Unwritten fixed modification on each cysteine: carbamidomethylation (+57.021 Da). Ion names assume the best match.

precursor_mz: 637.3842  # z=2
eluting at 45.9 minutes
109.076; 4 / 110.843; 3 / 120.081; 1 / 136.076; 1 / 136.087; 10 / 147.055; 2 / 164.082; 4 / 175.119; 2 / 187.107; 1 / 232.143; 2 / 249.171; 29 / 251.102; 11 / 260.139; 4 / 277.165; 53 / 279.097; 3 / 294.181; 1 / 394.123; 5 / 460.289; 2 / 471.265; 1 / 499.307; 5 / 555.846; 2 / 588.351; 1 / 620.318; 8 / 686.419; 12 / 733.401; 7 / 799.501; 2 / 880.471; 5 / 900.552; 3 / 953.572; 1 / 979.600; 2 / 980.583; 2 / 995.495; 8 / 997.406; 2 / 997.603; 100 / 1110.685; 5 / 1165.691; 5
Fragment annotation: 175.12: y1, 686.42: y6, 799.50: y7, 900.55: y8, 997.60: y9, 499.31: y9 2+, 1110.69: y10, 555.85: y10 2+, 164.08: b1, 277.17: b2, 588.35: b5, 979.60: y9-H2O, 980.58: y9-NH3, 136.09: a1, 249.17: a2
Suggested sequence: [Delta:H(2)C(2)]-HLPTLPTLLSR (60%)

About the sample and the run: Sample conditions: run type: standard; material: synthetic tryptic peptide pool. These are HCD spectra acquired on Orbitrap Fusion ETD. Origin: chemical peptide synthesis.